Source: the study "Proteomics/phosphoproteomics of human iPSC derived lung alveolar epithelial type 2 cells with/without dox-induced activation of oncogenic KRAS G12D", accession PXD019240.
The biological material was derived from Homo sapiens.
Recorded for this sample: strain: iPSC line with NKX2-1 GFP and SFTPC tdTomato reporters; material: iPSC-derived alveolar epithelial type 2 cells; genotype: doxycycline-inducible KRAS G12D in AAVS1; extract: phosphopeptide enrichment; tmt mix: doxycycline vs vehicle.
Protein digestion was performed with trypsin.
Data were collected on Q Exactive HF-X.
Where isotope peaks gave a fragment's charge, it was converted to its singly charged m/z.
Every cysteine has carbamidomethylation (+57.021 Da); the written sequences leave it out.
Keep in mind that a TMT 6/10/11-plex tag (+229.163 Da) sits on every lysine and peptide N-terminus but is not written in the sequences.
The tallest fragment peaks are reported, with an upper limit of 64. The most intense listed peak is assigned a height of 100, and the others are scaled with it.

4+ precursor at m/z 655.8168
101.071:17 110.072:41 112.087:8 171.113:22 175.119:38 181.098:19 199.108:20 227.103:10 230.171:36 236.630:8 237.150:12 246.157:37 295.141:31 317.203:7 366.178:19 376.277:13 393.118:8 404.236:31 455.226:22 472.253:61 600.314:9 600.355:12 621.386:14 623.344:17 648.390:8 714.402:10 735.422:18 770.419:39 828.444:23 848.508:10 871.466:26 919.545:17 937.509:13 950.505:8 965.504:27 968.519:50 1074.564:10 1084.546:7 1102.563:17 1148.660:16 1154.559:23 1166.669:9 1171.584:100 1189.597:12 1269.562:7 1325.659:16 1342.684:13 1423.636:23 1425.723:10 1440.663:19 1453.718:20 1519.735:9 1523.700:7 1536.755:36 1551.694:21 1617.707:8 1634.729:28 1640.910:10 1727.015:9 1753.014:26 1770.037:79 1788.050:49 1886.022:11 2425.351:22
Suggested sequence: SSPVNNHHS(+79.97)PGQTPTLGQPEAR (moderate, 65%); SSPVNNHHSPGQT(+79.97)PTLGQPEAR (very low, 30%)
The fragments leave the site open.
Fragment matches, assuming the first: b9-H3PO4 (1171.584), y4 (472.253), y9 (968.519), imm H (110.072), y7 (770.419), y1 (175.119), y2 (246.157), tag ion (230.171), b2 (404.236), b13-H2O (1634.729), b7 (965.504), y8 (871.466), b11 (1423.636), b6 (828.444), y4-NH3 (455.226), internal LG (171.113), b12 (1551.694), b12-H3PO4 (1453.718), internal TP (199.108), internal TP-H2O (181.098), b8 (1102.563), imm Q (101.071), b11-H3PO4 (1325.659), a7 (937.509), b4 (600.355), b5 (714.402), internal PE (227.103), a8 (1074.564), y5 (600.314), y4^2 (236.630), y9-H2O (950.505), imm R-NH3 (112.087), b1 (317.203), b8-H2O (1084.546), a12 (1523.700), b9 (1269.562)